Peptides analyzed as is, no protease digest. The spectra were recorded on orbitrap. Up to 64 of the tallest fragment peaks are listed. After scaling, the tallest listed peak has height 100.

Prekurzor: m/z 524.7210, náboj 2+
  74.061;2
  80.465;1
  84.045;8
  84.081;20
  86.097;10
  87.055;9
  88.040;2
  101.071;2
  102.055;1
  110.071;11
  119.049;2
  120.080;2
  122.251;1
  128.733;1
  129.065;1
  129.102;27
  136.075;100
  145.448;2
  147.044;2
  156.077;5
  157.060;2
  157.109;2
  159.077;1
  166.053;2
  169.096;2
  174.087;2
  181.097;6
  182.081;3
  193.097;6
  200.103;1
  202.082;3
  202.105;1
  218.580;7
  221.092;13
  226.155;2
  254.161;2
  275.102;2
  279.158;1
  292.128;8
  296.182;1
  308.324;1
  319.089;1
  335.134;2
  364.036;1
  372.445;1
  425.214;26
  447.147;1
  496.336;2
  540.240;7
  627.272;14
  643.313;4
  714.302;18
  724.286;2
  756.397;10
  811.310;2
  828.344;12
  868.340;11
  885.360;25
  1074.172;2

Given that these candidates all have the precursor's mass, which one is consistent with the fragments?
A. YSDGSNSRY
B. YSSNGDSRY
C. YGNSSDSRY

It is C, YGNSSDSRY. b and y ion matches: 3 for A, 4 for B and 9 for C.

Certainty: high, 99%
Peaks accounted for:
87.06  imm N
88.04  imm D
136.08  imm Y
174.09  int NS-CO
182.08  y1
193.10  a2
202.08  int NS
221.09  b2
335.13  b3
425.21  y3
540.24  y4
627.27  y5
714.30  y6
828.34  y7
868.34  y8-NH3
885.36  y8